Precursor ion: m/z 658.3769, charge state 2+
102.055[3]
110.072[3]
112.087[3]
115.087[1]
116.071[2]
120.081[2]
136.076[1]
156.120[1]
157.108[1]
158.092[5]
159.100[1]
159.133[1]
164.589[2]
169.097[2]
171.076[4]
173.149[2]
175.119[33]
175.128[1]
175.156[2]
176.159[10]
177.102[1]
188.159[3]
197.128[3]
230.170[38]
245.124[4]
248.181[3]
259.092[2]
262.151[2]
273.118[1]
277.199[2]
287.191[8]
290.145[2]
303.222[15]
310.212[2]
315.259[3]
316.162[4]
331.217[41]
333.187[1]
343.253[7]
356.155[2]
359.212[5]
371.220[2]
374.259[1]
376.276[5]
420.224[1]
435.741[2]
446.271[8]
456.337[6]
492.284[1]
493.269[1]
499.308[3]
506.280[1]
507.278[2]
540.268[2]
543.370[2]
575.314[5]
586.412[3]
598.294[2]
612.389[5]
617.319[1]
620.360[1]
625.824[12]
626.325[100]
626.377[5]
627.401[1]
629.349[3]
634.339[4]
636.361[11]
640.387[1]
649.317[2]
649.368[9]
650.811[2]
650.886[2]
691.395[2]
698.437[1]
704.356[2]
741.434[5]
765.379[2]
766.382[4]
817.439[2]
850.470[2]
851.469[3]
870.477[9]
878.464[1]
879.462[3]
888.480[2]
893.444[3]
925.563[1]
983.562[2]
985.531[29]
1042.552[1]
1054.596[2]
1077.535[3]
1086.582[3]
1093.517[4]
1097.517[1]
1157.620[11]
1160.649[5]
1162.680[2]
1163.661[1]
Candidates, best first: {"(+229.16)-TPAIEEIASR": 0.99}
Calculated mass: 1314.7346 Da | Precursor error: +3.5 ppm | From protein: VWA domain-containing protein (E8L03_20660, A0ABX6NKI0) | Protein positions: 331-340 | Taxon: Oceanidesulfovibrio marinus | Observed mass: 1314.739 Da | Residues the ladder does not order: none
Identified fragments:
175.12	y1
262.15	y2
333.19	y3
446.27	y4
575.31	y5
704.36	y6
817.44	y7
888.48	y8
985.53	y9
493.27	y9++
331.22	b1
499.31	b3
612.39	b4
741.43	b5
870.48	b6
983.56	b7
1054.60	b8
157.11	y1-H2O
158.09	y1-NH3
245.12	y2-NH3
316.16	y3-NH3
435.74	y8-H2O++
303.22	a1
649.37	prec-H2O++
540.27	int PAIEE
102.06	imm. E
112.09	imm. R-NH3
230.17	intact tag

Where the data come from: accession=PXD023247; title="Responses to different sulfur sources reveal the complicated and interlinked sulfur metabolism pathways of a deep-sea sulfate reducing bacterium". The biological source of the sample is Oceanidesulfovibrio marinus. Conditions of this sample: run type: fraction series; strain: CS1; material: cells. Enzyme: trypsin. The peptide ions were fragmented by HCD; the mass spectrometer was Q Exactive Plus.